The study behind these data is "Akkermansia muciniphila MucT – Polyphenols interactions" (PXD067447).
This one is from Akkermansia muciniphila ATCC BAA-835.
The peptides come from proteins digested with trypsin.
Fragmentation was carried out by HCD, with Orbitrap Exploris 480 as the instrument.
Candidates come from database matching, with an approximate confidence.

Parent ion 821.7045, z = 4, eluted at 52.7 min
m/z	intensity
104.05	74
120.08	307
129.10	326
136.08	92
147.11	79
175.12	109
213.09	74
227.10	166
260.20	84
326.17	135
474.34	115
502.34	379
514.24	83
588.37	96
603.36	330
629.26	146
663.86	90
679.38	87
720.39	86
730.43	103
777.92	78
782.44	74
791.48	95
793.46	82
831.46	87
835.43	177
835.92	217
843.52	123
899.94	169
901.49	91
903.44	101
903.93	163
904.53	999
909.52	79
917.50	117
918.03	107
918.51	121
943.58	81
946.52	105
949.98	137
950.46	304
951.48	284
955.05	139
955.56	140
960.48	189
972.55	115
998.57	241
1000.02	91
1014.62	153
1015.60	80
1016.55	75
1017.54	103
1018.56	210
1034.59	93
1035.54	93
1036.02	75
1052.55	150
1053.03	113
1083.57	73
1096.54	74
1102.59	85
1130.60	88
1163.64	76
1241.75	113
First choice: KIFIPMLGDDSASTPEVQLNLAELIAKEIK (near certain, 99%)
Precursor error: +3.2 ppm | Share of listed intensity explained: 49% | Cleavages seen: 15 of 29 | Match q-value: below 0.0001 | Taxon: Akkermansia muciniphila | Observed mass: 3282.789 Da | Order not fixed by the main ion series: I2-I4, P5-M6, G8-D10, S11-A12, P15-E16, V17-L19, N20-L21, E23-I25, A26-E28
Annotation: {"904.53": "y(16)²⁺", "502.34": "b(4)", "603.36": "y(16)³⁺", "129.10": "y(1)-H2O", "120.08": "immonium F", "998.57": "y(18)²⁺", "227.10": "int. PE", "1014.62": "y(9)", "1052.55": "y(29)³⁺", "629.26": "int. PMLGDD", "955.05": "y(17)²⁺", "326.17": "int. PEV", "843.52": "b(7)", "1241.75": "y(11)", "730.43": "b(6)", "588.37": "y(5)", "791.48": "y(14)²⁺", "1130.60": "b(10)", "1102.59": "a(10)", "260.20": "y(2)", "514.24": "int. PMLGD", "943.58": "y(8)", "147.11": "y(1)", "104.05": "immonium M"}